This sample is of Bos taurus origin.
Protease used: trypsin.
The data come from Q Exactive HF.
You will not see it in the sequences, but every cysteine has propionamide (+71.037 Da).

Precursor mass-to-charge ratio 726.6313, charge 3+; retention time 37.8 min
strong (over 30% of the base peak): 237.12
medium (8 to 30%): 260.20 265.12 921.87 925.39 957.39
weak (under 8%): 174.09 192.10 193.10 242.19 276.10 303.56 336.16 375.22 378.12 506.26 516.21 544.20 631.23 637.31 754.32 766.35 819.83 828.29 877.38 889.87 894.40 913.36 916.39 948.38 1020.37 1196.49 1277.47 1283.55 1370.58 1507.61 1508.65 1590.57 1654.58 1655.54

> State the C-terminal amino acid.
That is lysine (K).

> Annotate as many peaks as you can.
260.20,y2
375.22,y3
506.26,y4
637.31,y5
766.35,y6
894.40,y7
1283.55,y10
1370.58,y11
754.32,y12 2+
819.83,y13 2+
921.87,y15 2+
957.39,y16 2+
265.12,b2
336.16,b3
242.19,y2-H2O
877.38,y7-NH3
889.87,y15-CH4SO 2+
913.36,y15-NH3 2+
925.39,y16-CH4SO 2+
948.38,y16-H2O 2+
237.12,a2
276.10,internal-AGM(ox)
378.12,internal-MMD

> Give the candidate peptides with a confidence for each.
TYAGM(ox)MHSSCQQEMMDIK
Match confidence: 0.85
Competing matches: TYAGMM(ox)HSSCQQEMMDIK (0.15)

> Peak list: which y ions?
y2, y3, y4, y5, y6, y7, y10, y11, y12, y13, y15 and y16.